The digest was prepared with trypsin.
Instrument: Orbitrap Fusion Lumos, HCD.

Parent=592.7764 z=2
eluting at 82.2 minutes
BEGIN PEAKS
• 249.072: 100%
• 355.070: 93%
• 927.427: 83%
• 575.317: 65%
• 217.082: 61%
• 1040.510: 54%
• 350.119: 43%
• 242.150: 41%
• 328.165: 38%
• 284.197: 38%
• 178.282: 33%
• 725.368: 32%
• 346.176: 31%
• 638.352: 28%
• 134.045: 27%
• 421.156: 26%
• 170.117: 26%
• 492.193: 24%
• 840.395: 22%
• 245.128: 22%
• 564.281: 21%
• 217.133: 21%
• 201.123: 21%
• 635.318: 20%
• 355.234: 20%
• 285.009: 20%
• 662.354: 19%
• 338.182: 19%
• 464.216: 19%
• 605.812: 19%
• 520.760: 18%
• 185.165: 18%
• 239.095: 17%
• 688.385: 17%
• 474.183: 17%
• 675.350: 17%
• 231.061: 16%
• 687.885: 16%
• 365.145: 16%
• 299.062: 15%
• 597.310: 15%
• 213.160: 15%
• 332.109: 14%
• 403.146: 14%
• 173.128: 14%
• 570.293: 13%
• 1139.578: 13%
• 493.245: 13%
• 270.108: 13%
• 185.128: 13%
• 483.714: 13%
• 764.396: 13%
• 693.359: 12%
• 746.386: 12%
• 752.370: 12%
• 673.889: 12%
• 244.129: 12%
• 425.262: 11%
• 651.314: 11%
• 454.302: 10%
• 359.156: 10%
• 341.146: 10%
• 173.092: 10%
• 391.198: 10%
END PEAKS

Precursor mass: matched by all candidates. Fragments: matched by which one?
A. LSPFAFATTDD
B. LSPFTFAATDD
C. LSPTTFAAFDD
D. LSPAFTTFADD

Answer: B

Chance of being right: 0.99
Ion assignments:
| m/z | ion |
|---|---|
| 134.045 | y1 +D |
| 249.072 | y2 +D |
| 350.119 | y3 +T |
| 421.156 | y4 +A |
| 492.193 | y5 +A |
| 201.123 | b2 +LS |
| 693.359 | b6 |
| 764.396 | b7 +A |
| 231.061 | y2-H2O |
| 332.109 | y3-H2O |
| 403.146 | y4-H2O |
| 474.183 | y5-H2O |
| 675.350 | b6-H2O |
| 746.386 | b7-H2O |
| 173.128 | a2 |
| 244.129 | AAT internal |
| 328.165 | PFT-H2O internal |
| 346.176 | PFT internal |
| 359.156 | AATD internal |
| 391.198 | TFAA internal |
| 493.245 | PFTF internal |
| 564.281 | PFTFA internal |
| 635.318 | PFTFAA internal |